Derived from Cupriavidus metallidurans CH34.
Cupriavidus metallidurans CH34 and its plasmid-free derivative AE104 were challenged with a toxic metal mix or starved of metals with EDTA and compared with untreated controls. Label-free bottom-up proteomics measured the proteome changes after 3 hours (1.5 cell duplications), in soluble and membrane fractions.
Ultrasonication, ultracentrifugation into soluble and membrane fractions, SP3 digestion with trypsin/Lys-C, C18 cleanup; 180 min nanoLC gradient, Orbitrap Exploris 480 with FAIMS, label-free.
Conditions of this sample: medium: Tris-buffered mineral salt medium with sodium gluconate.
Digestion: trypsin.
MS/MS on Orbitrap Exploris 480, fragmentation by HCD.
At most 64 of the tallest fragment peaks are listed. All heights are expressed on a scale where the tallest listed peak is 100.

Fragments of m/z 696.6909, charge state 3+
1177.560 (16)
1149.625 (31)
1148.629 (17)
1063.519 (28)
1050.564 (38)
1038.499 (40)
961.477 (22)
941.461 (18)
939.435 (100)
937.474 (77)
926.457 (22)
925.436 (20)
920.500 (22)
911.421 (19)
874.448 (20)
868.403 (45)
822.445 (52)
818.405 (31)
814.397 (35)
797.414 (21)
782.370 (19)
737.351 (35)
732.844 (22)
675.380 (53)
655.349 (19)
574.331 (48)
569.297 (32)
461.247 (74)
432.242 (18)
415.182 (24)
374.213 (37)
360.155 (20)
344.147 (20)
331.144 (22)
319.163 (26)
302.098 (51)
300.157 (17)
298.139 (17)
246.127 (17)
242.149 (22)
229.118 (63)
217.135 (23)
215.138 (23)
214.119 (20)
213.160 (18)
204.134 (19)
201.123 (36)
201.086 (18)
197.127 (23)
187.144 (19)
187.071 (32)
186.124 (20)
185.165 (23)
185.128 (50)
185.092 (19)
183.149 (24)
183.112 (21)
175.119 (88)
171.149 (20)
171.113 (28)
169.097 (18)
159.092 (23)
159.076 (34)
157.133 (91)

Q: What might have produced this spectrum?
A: GDVHGGTLMAVLDFTLSGAAR (prob. 0.99)

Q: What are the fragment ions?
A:
y1	175.119
y4	374.213
y5	461.247
y6	574.331
y7	675.380
y8	822.445
y9	937.474
y10	1050.564
y11	1149.625
b8	737.351
b9	868.403
b10	939.435
b11	1038.499
Probable second peptide in the scan: ALDEKGEAFELDADDLLAVC(+57.02)IQHEIDHLDGK, 5+, precursor 696.74. Ions: b2 185.128, y2 204.134, b3 300.157, y3 319.163, y4 432.242, y7 797.414, b8 814.397, y8 926.457, y9 1063.519